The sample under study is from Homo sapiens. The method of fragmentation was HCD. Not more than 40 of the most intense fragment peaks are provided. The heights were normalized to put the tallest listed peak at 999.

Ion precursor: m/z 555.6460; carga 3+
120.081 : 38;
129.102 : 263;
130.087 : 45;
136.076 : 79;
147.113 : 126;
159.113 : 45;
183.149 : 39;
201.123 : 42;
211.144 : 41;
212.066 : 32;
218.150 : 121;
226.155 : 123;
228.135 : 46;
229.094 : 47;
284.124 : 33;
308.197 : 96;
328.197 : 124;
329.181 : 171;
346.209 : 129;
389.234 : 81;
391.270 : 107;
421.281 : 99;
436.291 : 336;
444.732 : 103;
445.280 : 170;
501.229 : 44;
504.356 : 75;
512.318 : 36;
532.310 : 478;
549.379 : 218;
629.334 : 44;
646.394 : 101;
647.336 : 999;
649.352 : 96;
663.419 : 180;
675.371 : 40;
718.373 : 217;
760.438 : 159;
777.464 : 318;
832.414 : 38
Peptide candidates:
1. [+42.0106]-KKPPLLNNADSVQAK (0.90)
PTMs: acetylation on the N-terminus | Theoretical neutral mass: 1663.9257 Da | Mass error: -5.7 ppm | Bond coverage: 8 of 14 | Taxon: Homo sapiens | Precursor neutral mass: 1663.916 Da | Residues the ladder does not order: K1-N7
Interpreted peaks: 129.102 y1-18, 130.087 y1-17, 147.113 y1, 183.149 int(PL-28), 201.123 y2-17, 211.144 int(PL), 218.150 y2, 226.155 int(KP), 228.135 int(LN), 229.094 int(NN), 308.197 int(PPL), 328.197 y3-18, 329.181 y3-17, 346.209 y3, 421.281 int(PPLL), 436.291 int(KPPL), 445.280 y4, 532.310 y5, 647.336 y6, 718.373 y7, 832.414 y8